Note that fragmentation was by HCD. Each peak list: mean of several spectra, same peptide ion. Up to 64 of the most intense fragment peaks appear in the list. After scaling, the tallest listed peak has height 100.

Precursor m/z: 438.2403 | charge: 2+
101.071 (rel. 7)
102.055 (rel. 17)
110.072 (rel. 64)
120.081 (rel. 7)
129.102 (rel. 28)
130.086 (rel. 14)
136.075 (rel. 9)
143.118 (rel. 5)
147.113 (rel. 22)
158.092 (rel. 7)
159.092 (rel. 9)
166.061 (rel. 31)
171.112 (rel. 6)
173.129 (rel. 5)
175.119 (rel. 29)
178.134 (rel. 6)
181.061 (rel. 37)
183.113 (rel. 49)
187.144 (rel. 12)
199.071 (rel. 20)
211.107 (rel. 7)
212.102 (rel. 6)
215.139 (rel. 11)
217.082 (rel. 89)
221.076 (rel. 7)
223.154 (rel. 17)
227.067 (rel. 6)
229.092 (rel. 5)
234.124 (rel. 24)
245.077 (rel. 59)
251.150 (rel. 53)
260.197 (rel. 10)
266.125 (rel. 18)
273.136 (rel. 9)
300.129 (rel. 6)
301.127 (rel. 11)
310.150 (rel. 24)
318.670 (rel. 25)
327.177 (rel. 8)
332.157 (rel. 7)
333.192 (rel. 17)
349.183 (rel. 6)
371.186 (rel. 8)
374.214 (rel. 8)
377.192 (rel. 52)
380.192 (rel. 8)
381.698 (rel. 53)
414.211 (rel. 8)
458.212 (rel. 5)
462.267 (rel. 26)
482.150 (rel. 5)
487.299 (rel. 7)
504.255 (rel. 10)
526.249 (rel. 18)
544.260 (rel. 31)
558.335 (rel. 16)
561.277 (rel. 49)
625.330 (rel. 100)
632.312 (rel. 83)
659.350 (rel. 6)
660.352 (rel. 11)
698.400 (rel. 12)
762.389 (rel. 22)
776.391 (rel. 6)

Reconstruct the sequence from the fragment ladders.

At charge 2+, a precursor m/z of 438.2403 gives a neutral mass of 874.466 Da.

Beginning at water plus a proton (19.018), read the y ions from the C-terminus:
y1 175.119: +156.101 = R
y3 349.183: +174.064 = possibly A + C, or S + S
y4 462.267: +113.084 = L/I
y5 625.330: +163.063 = Y
y6 762.389: +137.059 = H
From the last y ion to the intact peptide (MH+): 113.08 = L/I

b series, read from the N-terminus, beginning at a proton (1.007):
b2 251.150: +250.143 = possibly H + L/I
b3 414.211: +163.061 = Y

Combined: LHYL{174.064}R. These steps give only the mass of each gap. Mass does not tell L from I, so L stands for either.

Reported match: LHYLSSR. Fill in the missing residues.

174.064 Da is SS, whose residues add up to 174.064.
Whole peptide: calculated 874.466 Da, measured 874.466.

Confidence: 0.99
Assignments:
  625.330 y5
  110.072 imm H
  381.698 y6^2
  251.150 b2
  175.119 y1
  462.267 y4
  762.389 y6
  223.154 a2
  136.075 imm Y
  414.211 b3
  158.092 y1-NH3
  332.157 y3-NH3
  349.183 y3